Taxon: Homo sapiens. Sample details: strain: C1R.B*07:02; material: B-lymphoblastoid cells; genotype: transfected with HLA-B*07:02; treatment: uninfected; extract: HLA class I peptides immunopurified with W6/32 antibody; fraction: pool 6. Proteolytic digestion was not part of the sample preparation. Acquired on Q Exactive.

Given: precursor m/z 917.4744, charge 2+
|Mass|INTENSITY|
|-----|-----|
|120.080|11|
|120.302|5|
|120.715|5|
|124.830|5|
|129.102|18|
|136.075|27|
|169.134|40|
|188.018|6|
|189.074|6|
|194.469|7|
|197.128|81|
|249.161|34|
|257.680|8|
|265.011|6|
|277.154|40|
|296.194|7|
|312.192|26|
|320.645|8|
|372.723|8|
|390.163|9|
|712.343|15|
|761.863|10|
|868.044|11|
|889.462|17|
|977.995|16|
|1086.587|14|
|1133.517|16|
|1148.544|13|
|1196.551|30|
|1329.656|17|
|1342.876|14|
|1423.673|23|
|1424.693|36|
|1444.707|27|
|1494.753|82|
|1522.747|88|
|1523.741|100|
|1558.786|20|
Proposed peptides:
* IYLDENYERINVPVP (prob. 99%)
Chemical formula: C84H128N20O26
Theoretical neutral mass: 1832.9309 Da
Precursor mass error: +1.8 ppm
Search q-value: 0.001
From protein: Integral membrane protein 2C (ITM2C, Q9NQX7)
Location: 120-134
Protein's organism: Homo sapiens
Precursor neutral mass: 1832.934 Da
Interpreted peaks:
* 136.08 = imm(Y)
* 197.13 = y2-H2O
* 249.16 = a2
* 277.15 = b2
* 296.19 = int(VPV)
* 312.19 = y3
* 712.34 = b11^2
* 1086.59 = y9
* 1196.55 = b9
* 1329.66 = y11
* 1423.67 = b11
* 1444.71 = y12
* 1494.75 = a12
* 1522.75 = b12
* 1523.74 = b12 13C